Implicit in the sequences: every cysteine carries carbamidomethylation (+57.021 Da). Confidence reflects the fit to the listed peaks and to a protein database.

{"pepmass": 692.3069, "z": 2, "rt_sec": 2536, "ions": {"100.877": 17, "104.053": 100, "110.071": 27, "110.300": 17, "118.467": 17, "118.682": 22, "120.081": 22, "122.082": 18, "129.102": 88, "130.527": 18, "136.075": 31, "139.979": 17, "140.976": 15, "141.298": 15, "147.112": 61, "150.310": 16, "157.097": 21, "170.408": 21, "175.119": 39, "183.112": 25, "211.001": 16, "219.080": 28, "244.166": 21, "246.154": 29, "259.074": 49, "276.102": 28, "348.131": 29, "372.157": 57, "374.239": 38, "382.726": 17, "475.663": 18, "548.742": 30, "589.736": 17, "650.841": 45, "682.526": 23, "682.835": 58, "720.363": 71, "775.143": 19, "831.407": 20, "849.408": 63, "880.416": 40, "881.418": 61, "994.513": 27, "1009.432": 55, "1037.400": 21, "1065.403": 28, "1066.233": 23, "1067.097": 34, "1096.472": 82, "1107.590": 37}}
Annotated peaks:
147.112 y1
374.239 y4
720.363 y7
849.408 y8
1009.432 y9
1096.472 y10
548.742 y10^2
157.097 b2
831.407 y8-H2O
129.102 a2
276.102 int(GMS)
104.053 imm M
Best candidate: VGMSCESCVGAVK - high
Molecular formula: C54H94N16O20S3 | Error: +0.0 ppm | Intensity explained: 39% | Cleavages seen: 7 of 12 | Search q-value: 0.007

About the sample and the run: The specimen is from Marchantia polymorpha. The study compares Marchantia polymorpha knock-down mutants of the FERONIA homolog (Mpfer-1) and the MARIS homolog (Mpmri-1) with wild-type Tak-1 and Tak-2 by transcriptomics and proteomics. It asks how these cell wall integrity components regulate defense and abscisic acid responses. Recorded for this sample: run type: fraction series; material: thallus with rhizoids; pooled conditions: Tak-1, Tak-2, Mpfer-1, Mpmri-1; extract: strong cation exchange fractionation; fraction: SCX fraction 6. The proteins had been digested by trypsin. Spectra from Q Exactive Plus, fragmentation method HCD.